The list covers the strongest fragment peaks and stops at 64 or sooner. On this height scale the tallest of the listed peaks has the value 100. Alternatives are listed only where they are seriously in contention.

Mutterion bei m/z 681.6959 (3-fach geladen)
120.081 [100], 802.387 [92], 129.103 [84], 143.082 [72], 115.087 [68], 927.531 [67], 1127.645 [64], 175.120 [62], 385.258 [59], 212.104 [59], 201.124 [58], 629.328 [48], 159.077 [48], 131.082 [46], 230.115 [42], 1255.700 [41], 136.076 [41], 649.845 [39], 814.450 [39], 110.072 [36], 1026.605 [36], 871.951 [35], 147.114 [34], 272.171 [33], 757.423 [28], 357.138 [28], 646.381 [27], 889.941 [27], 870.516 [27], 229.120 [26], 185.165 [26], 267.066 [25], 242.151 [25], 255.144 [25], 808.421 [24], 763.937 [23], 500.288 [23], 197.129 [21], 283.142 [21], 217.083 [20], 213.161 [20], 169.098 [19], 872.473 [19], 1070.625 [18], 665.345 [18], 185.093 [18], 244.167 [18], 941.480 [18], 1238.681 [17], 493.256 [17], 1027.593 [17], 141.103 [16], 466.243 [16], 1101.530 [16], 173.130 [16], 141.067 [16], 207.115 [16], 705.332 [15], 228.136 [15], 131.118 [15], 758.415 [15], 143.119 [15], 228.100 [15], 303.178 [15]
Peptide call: AASASESALQTVIK[+57.0215]EDLPR (more likely than not, 75%)
Fragment assignments: a2 (115.087), b2 (143.082), y1 (175.120), b3-H2O (212.104), b3 (230.115), y2-NH3 (255.144), y2 (272.171), b4-H2O (283.142), y3 (385.258), y4 (500.288), y5 (629.328), y13++ (763.937), y6 (814.450), y7 (927.531), y8 (1026.605), y9 (1127.645), y10-NH3 (1238.681), y10 (1255.700)

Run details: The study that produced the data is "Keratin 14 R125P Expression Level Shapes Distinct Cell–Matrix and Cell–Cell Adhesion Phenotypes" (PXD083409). Organism: Homo sapiens. Sample details: material: integrin adhesion complexes from keratinocytes; time: 72 h culture; extract: DTBP-crosslinked integrin adhesion complex isolation, in-gel trypsin digestion. Digested with trypsin. Instrument of acquisition: Q Exactive HF.